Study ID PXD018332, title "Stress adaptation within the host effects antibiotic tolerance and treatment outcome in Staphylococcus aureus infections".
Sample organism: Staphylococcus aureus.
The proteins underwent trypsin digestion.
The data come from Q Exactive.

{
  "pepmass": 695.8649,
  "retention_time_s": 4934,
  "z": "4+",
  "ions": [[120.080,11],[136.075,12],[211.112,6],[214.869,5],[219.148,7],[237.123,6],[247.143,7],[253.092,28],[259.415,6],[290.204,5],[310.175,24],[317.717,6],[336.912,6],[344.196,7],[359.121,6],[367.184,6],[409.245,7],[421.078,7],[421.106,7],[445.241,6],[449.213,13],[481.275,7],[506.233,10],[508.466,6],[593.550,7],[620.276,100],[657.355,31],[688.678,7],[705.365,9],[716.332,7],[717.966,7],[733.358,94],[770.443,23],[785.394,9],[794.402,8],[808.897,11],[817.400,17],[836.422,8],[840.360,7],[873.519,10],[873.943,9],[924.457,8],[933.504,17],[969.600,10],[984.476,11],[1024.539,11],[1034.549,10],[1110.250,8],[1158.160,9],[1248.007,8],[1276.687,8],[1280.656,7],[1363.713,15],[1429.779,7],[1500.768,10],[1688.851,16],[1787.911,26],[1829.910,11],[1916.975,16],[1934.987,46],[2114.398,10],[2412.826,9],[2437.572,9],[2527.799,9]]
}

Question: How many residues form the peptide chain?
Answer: The peptide has 24 residues.

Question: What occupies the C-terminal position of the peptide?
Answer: Lysine (K).

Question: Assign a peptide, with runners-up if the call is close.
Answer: HDPVGNIIFVTSHSELTYLTFVYK (confidence 99%)

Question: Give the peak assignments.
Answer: 310.175 (y2+), 409.245 (y3+), 657.355 (y5+), 770.443 (y6+), 933.504 (y7+), 1034.549 (y8+), 1276.687 (y10+), 1363.713 (y11+), 1500.768 (y12+), 794.402 (y13++), 1688.851 (y14+), 1787.911 (y15+), 1934.987 (y16+), 1024.539 (y17++), 253.092 (b2+), 449.213 (b4+), 506.233 (b5+), 620.276 (b6+), 733.358 (b7+), 367.184 (b7++), 1280.656 (b12+), 817.400 (b15++), 873.943 (b16++), 924.457 (b17++), 785.394 (y13-H2O++), 836.422 (y14-NH3++), 1916.975 (y16-H2O+), 716.332 (b7-NH3+), 1829.910 (b17-H2O+), 705.365 (a7+), 219.148 (int. FV-CO), 247.143 (int. FV), 481.275 (int. PVGNI), 120.080 (imm F), 136.075 (imm Y)

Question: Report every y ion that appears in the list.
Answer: y2, y3, y5, y6, y7, y8, y10, y11, y12, y13, y14, y15, y16 and y17.

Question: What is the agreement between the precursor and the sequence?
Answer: The m/z should be 695.8628 in theory, so the error is +3.0 ppm.

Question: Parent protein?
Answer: Accessory gene regulator protein A (agrA, P0A0I7), residues 78 to 101; number of other genes with the same peptide: 4.